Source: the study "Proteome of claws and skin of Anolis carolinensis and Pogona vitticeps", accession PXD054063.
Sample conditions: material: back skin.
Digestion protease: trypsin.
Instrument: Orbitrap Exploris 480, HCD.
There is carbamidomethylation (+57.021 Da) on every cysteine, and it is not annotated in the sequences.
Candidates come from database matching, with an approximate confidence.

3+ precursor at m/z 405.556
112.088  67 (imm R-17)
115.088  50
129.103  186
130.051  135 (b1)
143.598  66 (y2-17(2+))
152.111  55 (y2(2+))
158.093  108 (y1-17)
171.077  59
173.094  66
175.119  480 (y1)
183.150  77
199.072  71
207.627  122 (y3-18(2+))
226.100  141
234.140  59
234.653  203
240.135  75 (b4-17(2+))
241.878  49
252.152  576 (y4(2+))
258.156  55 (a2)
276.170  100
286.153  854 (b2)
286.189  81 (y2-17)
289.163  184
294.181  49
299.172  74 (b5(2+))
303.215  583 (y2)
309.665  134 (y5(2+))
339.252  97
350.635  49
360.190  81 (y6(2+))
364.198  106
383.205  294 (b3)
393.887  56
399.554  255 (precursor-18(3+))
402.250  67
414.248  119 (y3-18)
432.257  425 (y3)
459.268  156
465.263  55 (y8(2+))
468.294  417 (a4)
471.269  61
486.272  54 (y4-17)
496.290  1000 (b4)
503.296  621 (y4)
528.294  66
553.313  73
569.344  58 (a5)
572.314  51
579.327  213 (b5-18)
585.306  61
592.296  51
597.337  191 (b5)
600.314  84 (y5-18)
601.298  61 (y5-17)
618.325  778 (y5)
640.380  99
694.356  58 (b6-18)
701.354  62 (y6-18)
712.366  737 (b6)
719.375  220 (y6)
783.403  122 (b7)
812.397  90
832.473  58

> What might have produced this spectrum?
(ac)-SRPLTDAEKR
Confidence in the match: almost certain, 99%

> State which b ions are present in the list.
b1, b2, b3, b4, b5, b6 and b7.